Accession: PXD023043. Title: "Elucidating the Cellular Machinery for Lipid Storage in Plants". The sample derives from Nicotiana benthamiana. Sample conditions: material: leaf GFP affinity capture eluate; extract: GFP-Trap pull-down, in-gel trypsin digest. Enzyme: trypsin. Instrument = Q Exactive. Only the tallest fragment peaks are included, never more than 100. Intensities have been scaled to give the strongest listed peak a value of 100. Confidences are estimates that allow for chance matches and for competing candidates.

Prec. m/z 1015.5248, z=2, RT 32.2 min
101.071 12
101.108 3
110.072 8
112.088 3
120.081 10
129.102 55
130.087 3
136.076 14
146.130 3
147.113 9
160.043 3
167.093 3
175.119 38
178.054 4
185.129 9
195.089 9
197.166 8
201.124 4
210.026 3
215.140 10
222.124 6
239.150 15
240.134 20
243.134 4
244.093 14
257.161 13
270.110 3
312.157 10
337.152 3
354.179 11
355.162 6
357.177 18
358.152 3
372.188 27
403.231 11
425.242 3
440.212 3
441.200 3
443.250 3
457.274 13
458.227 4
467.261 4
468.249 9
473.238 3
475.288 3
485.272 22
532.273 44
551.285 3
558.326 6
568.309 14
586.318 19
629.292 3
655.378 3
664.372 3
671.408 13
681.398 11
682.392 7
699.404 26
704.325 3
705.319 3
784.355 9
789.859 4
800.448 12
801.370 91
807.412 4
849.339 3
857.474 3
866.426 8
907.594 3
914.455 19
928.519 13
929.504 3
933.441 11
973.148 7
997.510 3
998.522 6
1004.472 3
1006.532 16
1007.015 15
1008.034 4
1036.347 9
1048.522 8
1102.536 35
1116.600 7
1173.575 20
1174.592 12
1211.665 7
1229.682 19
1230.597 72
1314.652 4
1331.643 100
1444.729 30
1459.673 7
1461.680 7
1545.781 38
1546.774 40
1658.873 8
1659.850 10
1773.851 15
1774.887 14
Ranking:
- KQDITITGASTLPGDEVER (prob. 99%)
PTMs: none; Formula: C85H144N24O33; Calculated mass: 2029.0328 Da; Error: +1.1 ppm; Intensity explained: 74%; Bond coverage: 14 of 18; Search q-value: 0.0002; Order taken from the database: K1-Q2, S10-T11, G14-D15, V17-E18
Peak identities:
- y1, 175.119
- y3, 403.231
- y4, 532.273
- y6, 704.325
- y7, 801.370
- y8, 914.455
- y10, 1102.536
- y11, 1173.575
- y12, 1230.597
- y13, 1331.643
- y14, 1444.729
- y15, 1545.781
- y16, 1658.873
- b2, 257.161
- b3, 372.188
- b4, 485.272
- b5, 586.318
- b6, 699.404
- b7, 800.448
- b8, 857.474
- b9, 928.519
- b11, 1116.600
- b12, 1229.682
- y5-H2O, 629.292
- y7-NH3, 784.355
- b2-H2O, 239.150
- b2-NH3, 240.134
- b3-H2O, 354.179
- b3-NH3, 355.162
- b4-H2O, 467.261
- b4-NH3, 468.249
- b5-H2O, 568.309
- b6-H2O, 681.398
- b10-NH3, 998.522
- b12-H2O, 1211.665
- a1, 101.108
- a4, 457.274
- a5, 558.326
- a6, 671.408
- precursor-H2O 2+, 1006.532
- precursor-NH3 2+, 1007.015
- IT internal, 215.140
- QD internal, 244.093
- PGD internal, 270.110
- QDI internal, 357.177
- DITI internal, 443.250
- QDIT internal, 458.227
- immonium Q, 101.071
- immonium R-NH3, 112.088
- y15 13C, 1546.774